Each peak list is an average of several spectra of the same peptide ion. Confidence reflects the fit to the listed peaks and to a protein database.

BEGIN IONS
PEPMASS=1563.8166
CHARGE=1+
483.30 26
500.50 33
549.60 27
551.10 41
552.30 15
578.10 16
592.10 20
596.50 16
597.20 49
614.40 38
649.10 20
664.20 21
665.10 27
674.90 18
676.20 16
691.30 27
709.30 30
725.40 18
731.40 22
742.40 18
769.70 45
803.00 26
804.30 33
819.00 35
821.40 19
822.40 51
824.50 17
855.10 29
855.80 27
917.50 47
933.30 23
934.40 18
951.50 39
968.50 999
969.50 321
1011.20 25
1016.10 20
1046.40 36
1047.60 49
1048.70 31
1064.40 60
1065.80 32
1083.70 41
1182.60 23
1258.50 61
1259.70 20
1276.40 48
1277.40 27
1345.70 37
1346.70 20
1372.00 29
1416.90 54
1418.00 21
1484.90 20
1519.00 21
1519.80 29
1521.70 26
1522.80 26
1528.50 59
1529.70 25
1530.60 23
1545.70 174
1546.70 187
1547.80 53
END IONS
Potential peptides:
1. FAYVDILQNPDIR (firm)
Modified residues: none
Calculated mass: 1562.8093 Da
Share of listed intensity explained: 48%
Protein match: Glutaredoxin 4 (grxD, P0AC69)
Residues: 47-59
Identified fragments:
968.50  y8
1545.70  prec-H2O
1546.70  prec-NH3
969.50  y8 13C

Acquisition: This one is from Escherichia coli. MS/MS fragmentation: CID. Fragment m/z values are accurate only to about 0.5.